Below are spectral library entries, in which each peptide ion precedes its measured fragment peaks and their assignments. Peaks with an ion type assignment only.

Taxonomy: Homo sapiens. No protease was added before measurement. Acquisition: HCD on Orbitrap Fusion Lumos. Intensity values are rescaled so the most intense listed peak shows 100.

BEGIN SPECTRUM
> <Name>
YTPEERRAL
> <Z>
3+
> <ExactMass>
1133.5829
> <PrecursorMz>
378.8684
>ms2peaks
1) 435.743 100 (y7²⁺)
2) 136.076 61 (imm Y)
3) 237.123 27 (a2)
4) 486.267 21 (y8²⁺)
5) 322.695 21 (y5²⁺)
6) 427.229 16 (y7-NH3²⁺)
7) 756.401 12 (y6-NH3)
8) 258.174 8 (y4²⁺)
9) 387.216 8 (y6²⁺)
10) 290.831 7 (y7³⁺)
11) 132.102 6 (y1)
12) 265.119 6 (b2)
13) 627.358 6 (y5-NH3)
14) 227.103 4 (int(PE))
15) 199.108 4 (int(TP))
16) 515.341 3 (y4)
17) 498.313 3 (y4-NH3)
18) 359.240 3 (y3)
19) 171.113 2 (int(TP-CO))
END SPECTRUM
Confidence in the match: 99%

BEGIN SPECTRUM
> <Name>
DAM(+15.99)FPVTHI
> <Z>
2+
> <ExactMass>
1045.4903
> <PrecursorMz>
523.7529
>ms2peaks
1) 566.330 100 (y5)
2) 334.107 56 (b3)
3) 713.398 47 (y6)
4) 269.161 31 (y2)
5) 370.208 25 (y3)
6) 267.116 22 (int(M(+15.99)F-CO))
7) 491.753 20 (prec-CH4SO²⁺)
8) 159.076 16 (a2)
9) 187.071 11 (b2)
10) 398.720 11 (y7-CH4SO²⁺)
11) 860.433 10 (y7)
12) 435.236 10 (int(PVTH))
13) 270.109 9 (b3-CH4SO)
14) 316.096 9 (b3-H2O)
15) 548.320 8 (y5-H2O)
16) 469.277 8 (y4)
17) 120.081 7 (imm F)
18) 110.071 7 (imm H)
19) 132.102 7 (y1)
20) 239.114 6 (int(TH))
21) 295.111 6 (int(M(+15.99)F))
22) 430.721 6 (y7²⁺)
23) 283.668 5 (y5²⁺)
24) 219.080 5 (int(AM(+15.99)))
25) 695.386 4 (y6-H2O)
26) 796.433 4 (y7-CH4SO)
27) 197.129 3 (int(PV))
28) 481.175 3 (b4)
END SPECTRUM
Confidence in the match: 99%

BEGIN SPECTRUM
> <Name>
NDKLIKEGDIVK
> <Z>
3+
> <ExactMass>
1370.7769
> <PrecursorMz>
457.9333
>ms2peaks
1) 129.102 100 (y1-H2O)
2) 660.357 64 (y6)
3) 147.113 50 (y1)
4) 629.375 44 (y11²⁺)
5) 571.861 41 (y10²⁺)
6) 788.452 40 (y7)
7) 471.256 39 (b4)
8) 531.314 36 (y5)
9) 130.086 32 (y1-NH3)
10) 199.181 27 (int(LI-CO))
11) 246.181 23 (y2)
12) 584.340 23 (b5)
13) 452.258 22 (prec-NH3³⁺)
14) 507.267 20 (b9²⁺)
15) 901.536 19 (y8)
16) 642.347 19 (y6-H2O)
17) 394.729 18 (y7²⁺)
18) 507.814 17 (y9²⁺)
19) 341.146 16 (b3-NH3)
20) 359.265 15 (y3)
21) 454.227 13 (b4-NH3)
22) 453.245 12 (b4-H2O)
23) 358.172 11 (b3)
24) 451.272 10 (y8²⁺)
25) 1014.629 9 (y9)
26) 230.077 9 (b2)
27) 202.082 9 (a2)
28) 357.213 9 (int(DKL))
29) 430.193 8 (int(KEGD))
30) 244.130 8 (int(DK))
31) 286.140 8 (int(GDI))
32) 620.869 7 (y11-H2O²⁺ isotope)
33) 1013.523 7 (b9)
34) 386.216 7 (y7-NH3²⁺)
35) 302.099 7 (int(EGD))
36) 415.183 6 (int(EGDI))
37) 498.755 6 (b9-NH3²⁺)
38) 227.175 6 (int(LI))
39) 567.313 6 (b5-NH3)
40) 258.145 6 (int(KE))
41) 242.186 6 (int(KL))
42) 1126.607 5 (b10)
43) 620.370 5 (y11-H2O²⁺)
END SPECTRUM
Confidence in the match: 99%

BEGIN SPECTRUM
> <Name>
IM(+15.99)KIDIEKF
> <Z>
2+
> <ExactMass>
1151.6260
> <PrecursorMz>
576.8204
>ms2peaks
1) 892.514 100 (y7)
2) 120.081 83 (imm F)
3) 294.181 46 (y2)
4) 544.822 45 (prec-CH4SO²⁺)
5) 520.278 45 (y8²⁺)
6) 261.127 41 (b2)
7) 764.419 33 (y6)
8) 859.459 32 (b7)
9) 795.462 29 (b7-CH4SO)
10) 617.333 27 (b5)
11) 651.337 24 (y5)
12) 197.128 23 (b2-CH4SO)
13) 1039.550 19 (y8)
14) 536.310 17 (y4)
15) 730.416 15 (b6)
16) 975.552 14 (y8-CH4SO)
17) 423.225 14 (y3)
18) 166.086 13 (y1)
19) 389.221 13 (b3)
20) 494.281 13 (b8²⁺)
21) 488.278 11 (y8-CH4SO²⁺)
END SPECTRUM
Confidence in the match: 99%

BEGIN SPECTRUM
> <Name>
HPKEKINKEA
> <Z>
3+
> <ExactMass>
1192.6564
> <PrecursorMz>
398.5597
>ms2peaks
1) 110.071 100 (imm H)
2) 528.806 22 (y9²⁺)
3) 201.087 21 (y2-H2O)
4) 235.119 14 (b2)
5) 355.198 9 (int(PKE))
6) 831.461 9 (y7)
7) 461.236 8 (y4)
8) 345.203 8 (b3-H2O)
9) 959.551 7 (y8)
10) 483.294 7 (int(PKEK))
11) 392.556 6 (prec-H2O³⁺)
12) 480.281 6 (y8²⁺)
13) 485.272 5 (int(EKIN))
14) 574.318 5 (y5)
15) 372.188 5 (int(NKE))
16) 520.295 5 (y9-NH3²⁺)
17) 702.417 5 (y6)
END SPECTRUM
Confidence in the match: 99%

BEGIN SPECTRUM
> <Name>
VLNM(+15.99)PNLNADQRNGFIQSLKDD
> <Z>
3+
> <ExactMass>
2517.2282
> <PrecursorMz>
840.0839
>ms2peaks
1) 1023.007 100 (y18²⁺)
2) 327.203 43 (b3)
3) 185.165 32 (a2)
4) 377.166 23 (y3)
5) 262.086 21 (int(NM(+15.99)))
6) 1014.498 21 (y18-NH3²⁺)
7) 213.160 19 (b2)
8) 1122.047 15 (y20-CH4SO²⁺ isotope)
9) 474.237 14 (b4)
10) 860.916 14 (y15²⁺)
11) 819.086 13 (prec-CH4SO³⁺ isotope)
12) 710.863 12 (y12²⁺)
13) 1153.545 12 (y20²⁺)
14) 1096.527 10 (y19²⁺)
15) 625.292 10 (int(PNLNAD))
16) 1014.005 9 (y18-H2O²⁺)
17) 577.284 9 (y5)
18) 212.103 9 (int(PN))
19) 120.081 9 (imm F)
20) 1064.526 8 (y19-CH4SO²⁺)
21) 1121.548 8 (y20-CH4SO²⁺)
22) 974.485 8 (y17²⁺)
23) 965.489 8 (y8)
24) 917.463 8 (y16²⁺)
25) 1420.727 8 (y12)
26) 228.134 8 (int(LN))
27) 818.750 7 (prec-CH4SO³⁺)
28) 705.339 7 (y6)
29) 818.425 7 (y7)
30) 966.480 6 (b9-NH3)
31) 325.188 6 (int(PNL))
32) 688.314 6 (y6-NH3)
33) 1022.513 6 (y9)
34) 490.252 6 (y4)
35) 702.352 6 (y12-NH3²⁺)
36) 687.337 5 (y6-H2O)
37) 375.169 5 (int(LNM(+15.99)))
END SPECTRUM
Confidence in the match: 99%